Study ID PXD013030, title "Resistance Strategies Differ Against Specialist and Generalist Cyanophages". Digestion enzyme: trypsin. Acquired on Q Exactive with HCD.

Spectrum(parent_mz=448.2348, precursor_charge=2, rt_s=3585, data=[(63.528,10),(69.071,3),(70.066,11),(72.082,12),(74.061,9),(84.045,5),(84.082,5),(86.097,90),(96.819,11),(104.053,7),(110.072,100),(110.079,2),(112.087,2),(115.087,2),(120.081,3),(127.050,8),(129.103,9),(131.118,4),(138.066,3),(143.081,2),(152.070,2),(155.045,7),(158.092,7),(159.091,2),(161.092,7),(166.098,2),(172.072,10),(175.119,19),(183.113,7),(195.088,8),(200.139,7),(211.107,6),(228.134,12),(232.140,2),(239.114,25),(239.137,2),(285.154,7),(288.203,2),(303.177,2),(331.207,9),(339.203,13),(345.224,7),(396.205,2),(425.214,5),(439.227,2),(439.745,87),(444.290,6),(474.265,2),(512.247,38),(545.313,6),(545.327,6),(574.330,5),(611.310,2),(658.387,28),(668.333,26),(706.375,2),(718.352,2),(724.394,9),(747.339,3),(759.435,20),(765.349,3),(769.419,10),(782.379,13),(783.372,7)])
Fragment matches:
175.119  y1
425.214  y3
512.247  y4
611.310  y5
668.333  y6
782.379  y7
228.134  b2
285.154  b3
158.092  y1-NH3
765.349  y7-NH3
211.107  b2-NH3
200.139  a2
439.227  precursor-H2O++
72.082  V immonium
86.097  L/I immonium
112.087  R-NH3 immonium
First choice: INGVSYSR 99%
PTMs: none
Chemical formula: C38H62N12O13
Error: -1.0 ppm
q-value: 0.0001
Order not shown by the fragments: Y6-S7
Probable second peptide in the scan: HTLAEIGR/2 at m/z 448.75, with y2 232.140, b2 239.114, y3 345.224, y4 474.265, y6 658.387, y7 759.435